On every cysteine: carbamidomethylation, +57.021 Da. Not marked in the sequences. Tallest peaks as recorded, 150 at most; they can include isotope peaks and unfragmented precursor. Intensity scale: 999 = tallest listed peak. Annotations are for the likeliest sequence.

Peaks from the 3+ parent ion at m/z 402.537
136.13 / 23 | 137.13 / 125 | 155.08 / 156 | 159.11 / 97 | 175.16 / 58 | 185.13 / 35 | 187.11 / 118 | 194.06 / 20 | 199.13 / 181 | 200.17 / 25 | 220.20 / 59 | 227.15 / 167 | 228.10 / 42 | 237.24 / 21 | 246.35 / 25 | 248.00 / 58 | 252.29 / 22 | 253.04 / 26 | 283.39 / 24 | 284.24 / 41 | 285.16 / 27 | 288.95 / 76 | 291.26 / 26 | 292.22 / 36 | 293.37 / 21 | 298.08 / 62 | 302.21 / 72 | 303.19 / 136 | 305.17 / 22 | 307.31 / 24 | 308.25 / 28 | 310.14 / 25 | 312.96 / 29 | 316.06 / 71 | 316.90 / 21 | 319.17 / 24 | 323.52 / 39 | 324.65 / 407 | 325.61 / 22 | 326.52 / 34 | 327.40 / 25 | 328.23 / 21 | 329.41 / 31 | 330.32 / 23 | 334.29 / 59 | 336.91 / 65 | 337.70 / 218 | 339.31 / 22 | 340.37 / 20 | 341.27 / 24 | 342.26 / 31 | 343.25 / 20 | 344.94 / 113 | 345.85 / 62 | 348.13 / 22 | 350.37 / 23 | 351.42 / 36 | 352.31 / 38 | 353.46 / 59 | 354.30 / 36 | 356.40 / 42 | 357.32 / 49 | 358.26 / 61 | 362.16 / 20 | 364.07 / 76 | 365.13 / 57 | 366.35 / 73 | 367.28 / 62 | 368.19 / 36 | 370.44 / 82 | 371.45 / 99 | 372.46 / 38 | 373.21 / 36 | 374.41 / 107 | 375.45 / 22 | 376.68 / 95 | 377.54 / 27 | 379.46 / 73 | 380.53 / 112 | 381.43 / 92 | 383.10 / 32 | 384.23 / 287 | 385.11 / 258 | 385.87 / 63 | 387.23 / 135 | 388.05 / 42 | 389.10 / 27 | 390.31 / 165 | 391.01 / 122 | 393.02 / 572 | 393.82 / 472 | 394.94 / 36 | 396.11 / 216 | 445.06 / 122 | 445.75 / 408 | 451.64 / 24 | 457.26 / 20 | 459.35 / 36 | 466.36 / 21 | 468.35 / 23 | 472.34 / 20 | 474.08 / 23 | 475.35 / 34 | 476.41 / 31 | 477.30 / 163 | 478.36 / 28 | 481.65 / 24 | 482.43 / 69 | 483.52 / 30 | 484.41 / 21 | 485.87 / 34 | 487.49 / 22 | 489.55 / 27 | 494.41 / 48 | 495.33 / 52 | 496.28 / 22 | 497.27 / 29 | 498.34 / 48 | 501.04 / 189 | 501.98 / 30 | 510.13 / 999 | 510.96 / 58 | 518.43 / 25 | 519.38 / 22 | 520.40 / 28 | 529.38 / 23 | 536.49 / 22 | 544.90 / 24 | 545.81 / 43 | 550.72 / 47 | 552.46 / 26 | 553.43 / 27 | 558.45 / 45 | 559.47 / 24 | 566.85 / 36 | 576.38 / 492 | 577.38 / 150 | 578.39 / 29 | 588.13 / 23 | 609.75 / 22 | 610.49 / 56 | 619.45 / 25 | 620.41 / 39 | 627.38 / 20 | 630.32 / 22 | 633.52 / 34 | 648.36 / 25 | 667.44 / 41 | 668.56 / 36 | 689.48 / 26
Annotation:
- y_1 +K(+8), 155.08
- y_4 +ADK(+8), 477.30
- y_7++ +NAE, 396.11
- y_8++ +V, 445.75
- y_9++ +E, 510.13
- b_2 +DA, 187.11
- y_1-H2O, 137.13
- a_2, 159.11
- a_4 or y_7-H2O++, 387.23
- y_4 13C, 478.36
Best hit: DAEVNAEADK(+8)K(+8)
Confidence in the match: 99%
Modified residues: a heavy SILAC label on K10 and a heavy SILAC label on K11
Molecular formula: C36[13C]12H80N10[15N]4O21
Calculated mass: 1204.5906 Da
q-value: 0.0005
Source protein: Chaperone protein DnaK (dnaK, A6QHC3)
Position in protein: 488-498
Organism: Staphylococcus aureus
Observed mass: 1204.589 Da
Order taken from the database: D1-A2, N5-E7, A8-K10

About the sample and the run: Sample origin: Staphylococcus aureus subsp. aureus str. Newman. The protein sample was treated with trypsin for digestion. The spectra were recorded with CID fragmentation. Fragment tolerance: 0.5 m/z.